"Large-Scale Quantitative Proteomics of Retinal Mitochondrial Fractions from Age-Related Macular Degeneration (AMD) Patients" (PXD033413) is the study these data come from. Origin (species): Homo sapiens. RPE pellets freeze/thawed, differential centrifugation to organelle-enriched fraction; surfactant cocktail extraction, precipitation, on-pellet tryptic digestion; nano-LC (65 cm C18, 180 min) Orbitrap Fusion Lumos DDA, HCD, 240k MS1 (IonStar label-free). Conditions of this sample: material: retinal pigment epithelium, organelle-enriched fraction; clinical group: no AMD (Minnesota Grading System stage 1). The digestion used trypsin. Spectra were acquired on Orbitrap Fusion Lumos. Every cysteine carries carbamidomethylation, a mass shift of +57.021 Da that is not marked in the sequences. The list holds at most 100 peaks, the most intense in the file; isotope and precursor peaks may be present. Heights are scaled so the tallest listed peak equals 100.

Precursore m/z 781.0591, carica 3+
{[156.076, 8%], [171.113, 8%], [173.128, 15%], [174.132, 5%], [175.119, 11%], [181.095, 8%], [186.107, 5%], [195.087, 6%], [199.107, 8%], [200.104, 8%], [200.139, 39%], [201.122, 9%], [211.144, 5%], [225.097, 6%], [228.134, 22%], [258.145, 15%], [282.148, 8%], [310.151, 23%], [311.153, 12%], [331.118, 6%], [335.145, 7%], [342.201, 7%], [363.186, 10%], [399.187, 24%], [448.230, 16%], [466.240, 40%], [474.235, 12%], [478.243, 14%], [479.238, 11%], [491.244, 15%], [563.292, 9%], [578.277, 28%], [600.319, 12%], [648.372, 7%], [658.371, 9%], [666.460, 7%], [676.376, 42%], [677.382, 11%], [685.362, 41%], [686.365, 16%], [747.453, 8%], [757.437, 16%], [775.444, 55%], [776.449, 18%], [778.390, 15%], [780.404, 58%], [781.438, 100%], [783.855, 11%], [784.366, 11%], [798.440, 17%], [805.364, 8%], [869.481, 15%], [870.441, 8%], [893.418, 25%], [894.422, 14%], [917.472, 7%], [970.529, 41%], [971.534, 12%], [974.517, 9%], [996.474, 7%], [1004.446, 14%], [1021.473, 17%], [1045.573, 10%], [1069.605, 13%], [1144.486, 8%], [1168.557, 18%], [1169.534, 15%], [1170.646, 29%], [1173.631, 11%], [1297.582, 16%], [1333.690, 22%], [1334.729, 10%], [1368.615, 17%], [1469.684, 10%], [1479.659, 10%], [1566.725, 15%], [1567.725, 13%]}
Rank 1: HGGTIPIVPTAEFQDSISGASEK (confident)
Modifications: none
Molecular formula: C102H161N27O36
Monoisotopic mass: 2340.1598 Da
Error: -1.8 ppm
Share of listed intensity explained: 45%
Backbone bonds with an ion: 15 of 22
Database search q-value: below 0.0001
Neutral mass: 2340.155 Da
Order taken from the database: H1-G2, G3-I5, S16-I17, G19-A20, S21-K23
Ion assignments: 775.444 -> b8+ | 676.376 -> b7+ | 466.240 -> b5+ | 578.277 -> y6+ | 893.418 -> y9+ | 399.187 -> internal-PTAE | 1168.557 -> y11+ | 776.449 -> b8+ isotope | 1368.615 -> y13+ | 1021.473 -> y10+ | 448.230 -> b5-H2O+ | 757.437 -> b8-H2O+ | 1297.582 -> y12+ | 258.145 -> y2-H2O+ | 491.244 -> y5+ | 1566.725 -> y15+ | 778.390 -> y8+ | 173.128 -> internal-SI-CO | 1004.446 -> y10-NH3+ | 894.422 -> y9+ isotope | 1567.725 -> y15+ isotope | 1173.631 -> b12+ | 677.382 -> b7+ isotope | 363.186 -> y3+ | 1469.684 -> y14+ | 201.122 -> internal-SI | 563.292 -> b6+ | 658.371 -> b7-H2O+ | 282.148 -> b6++ | 171.113 -> internal-PT-CO | 747.453 -> a8+ | 181.095 -> internal-PT-H2O | 199.107 -> internal-PT | 335.145 -> b4-H2O+ | 195.087 -> b2+ | 211.144 -> internal-IP